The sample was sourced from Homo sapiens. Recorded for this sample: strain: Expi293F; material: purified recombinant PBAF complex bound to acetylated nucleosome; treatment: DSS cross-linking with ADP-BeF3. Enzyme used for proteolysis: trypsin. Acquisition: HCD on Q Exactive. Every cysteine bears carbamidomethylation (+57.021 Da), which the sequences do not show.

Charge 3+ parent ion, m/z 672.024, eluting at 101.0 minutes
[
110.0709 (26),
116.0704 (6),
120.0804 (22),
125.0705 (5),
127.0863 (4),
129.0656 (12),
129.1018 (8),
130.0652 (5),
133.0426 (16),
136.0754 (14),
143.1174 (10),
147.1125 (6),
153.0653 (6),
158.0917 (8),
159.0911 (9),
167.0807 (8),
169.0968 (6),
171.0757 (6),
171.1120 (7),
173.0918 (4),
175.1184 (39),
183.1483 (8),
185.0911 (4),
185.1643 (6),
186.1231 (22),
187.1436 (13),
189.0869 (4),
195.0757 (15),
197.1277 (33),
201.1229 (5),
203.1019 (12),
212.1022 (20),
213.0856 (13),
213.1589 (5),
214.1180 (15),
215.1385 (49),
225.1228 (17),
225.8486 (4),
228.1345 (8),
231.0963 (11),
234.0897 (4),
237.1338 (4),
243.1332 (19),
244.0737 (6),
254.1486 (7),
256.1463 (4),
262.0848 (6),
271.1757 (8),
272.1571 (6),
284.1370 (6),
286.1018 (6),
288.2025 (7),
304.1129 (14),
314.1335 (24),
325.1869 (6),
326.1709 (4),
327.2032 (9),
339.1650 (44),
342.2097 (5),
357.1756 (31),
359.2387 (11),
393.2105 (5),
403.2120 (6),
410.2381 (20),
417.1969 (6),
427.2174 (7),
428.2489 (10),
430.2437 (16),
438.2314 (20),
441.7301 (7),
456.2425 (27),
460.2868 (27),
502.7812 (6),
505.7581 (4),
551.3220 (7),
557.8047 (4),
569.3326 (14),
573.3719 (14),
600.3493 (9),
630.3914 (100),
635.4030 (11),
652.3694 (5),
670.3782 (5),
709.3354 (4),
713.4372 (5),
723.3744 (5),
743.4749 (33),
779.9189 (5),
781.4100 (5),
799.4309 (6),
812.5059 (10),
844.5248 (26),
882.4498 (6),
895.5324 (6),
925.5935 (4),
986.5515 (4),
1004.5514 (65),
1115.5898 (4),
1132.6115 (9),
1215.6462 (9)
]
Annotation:
175.1184 → y1
288.2025 → y2
359.2387 → y3
460.2868 → y4
573.3719 → y5
630.3914 → y6
743.4749 → y7
844.5248 → y8
1004.5514 → y9
502.7812 → y9++
1132.6115 → y10
1215.6462 → y11
723.3744 → y13++
779.9189 → y14++
243.1332 → b2
357.1756 → b3
456.2425 → b4
569.3326 → b5
670.3782 → b6
882.4498 → b8
158.0917 → y1-NH3
271.1757 → y2-NH3
342.2097 → y3-NH3
986.5515 → y9-H2O
1115.5898 → y10-NH3
557.8047 → y10-H2O++
225.1228 → b2-H2O
339.1650 → b3-H2O
438.2314 → b4-H2O
551.3220 → b5-H2O
652.3694 → b6-H2O
781.4100 → b7-H2O
215.1385 → a2
428.2489 → a4
143.1174 → internal LG-CO
171.1120 → internal LG
173.0918 → internal TA
185.0911 → internal ET(-18.01)-CO
185.1643 → internal VI-CO
186.1231 → internal NV-CO
195.0757 → internal ET(-18.01)-H2O
203.1019 → internal TE-CO
212.1022 → internal T(-18.01)Q
213.0856 → internal ET(-18.01)
213.1589 → internal VI
214.1180 → internal NV
228.1345 → internal LN
231.0963 → internal TE
234.0897 → internal CT-CO
244.0737 → internal CT-H2O
262.0848 → internal CT
314.1335 → internal TET(-18.01)
327.2032 → internal LNV
427.2174 → internal ITET(-18.01)
133.0426 → imm. C(cam)
What it could be:
1) ELNVITET(-18.01)QCTLGLTALR (80%)
2) ELNVITE(-18.01)TQCTLGLTALR (5%)
Source protein: PHD finger protein 10 (PHF10, Q8WUB8); Residues: 125-142; Protein's organism: Homo sapiens; Neutral mass: 2013.050 Da